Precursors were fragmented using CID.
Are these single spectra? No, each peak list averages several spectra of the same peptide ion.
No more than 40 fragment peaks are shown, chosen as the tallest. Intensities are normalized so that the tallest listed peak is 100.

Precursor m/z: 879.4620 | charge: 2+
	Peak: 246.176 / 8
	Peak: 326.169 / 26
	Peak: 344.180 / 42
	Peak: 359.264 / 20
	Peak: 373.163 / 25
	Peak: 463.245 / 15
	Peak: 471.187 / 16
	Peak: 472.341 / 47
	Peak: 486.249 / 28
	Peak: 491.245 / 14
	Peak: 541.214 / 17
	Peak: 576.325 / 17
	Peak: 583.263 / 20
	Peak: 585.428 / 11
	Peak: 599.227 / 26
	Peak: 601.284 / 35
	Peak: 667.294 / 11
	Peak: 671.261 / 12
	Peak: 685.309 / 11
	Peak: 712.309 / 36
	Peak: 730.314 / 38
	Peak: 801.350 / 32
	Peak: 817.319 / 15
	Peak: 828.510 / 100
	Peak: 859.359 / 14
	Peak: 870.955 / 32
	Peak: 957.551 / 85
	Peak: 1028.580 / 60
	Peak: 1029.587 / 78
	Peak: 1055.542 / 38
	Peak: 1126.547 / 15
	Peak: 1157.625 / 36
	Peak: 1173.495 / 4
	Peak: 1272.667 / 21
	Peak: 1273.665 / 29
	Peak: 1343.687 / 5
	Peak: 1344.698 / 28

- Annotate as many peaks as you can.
  y2 +VK = 246.176; y3 +L = 359.264; y4 +L = 472.341; y5 +I = 585.428; y8 +GAD = 828.510; y9 +E = 957.551; y10 +A = 1028.580; y11 +E = 1157.625; y12 +D = 1272.667; y13 +A = 1343.687; b3 +IET = 344.180; b5 +AA = 486.249; b6 +D = 601.284; b7 +E = 730.314; b8 +A = 801.350; b12 = 1173.495; b3-H2O = 326.169; b6-H2O = 583.263; b7-H2O = 712.309; parent-NH3 2+ = 870.955; int(ETAA) = 373.163; y10 isotope = 1029.587; y12 isotope = 1273.665

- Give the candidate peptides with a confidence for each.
  IETAADEAEGADILLVK
P(correct): 0.99

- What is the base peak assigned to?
  m/z 828.510 is assigned as y8, that is, the last 8 residues (GADILLVK), charge 1+.

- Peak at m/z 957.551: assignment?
  That peak, m/z 957.551, is y9: the last 9 residues (EGADILLVK), charge 1+.

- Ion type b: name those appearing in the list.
  b3, b5, b6, b7, b8 and b12.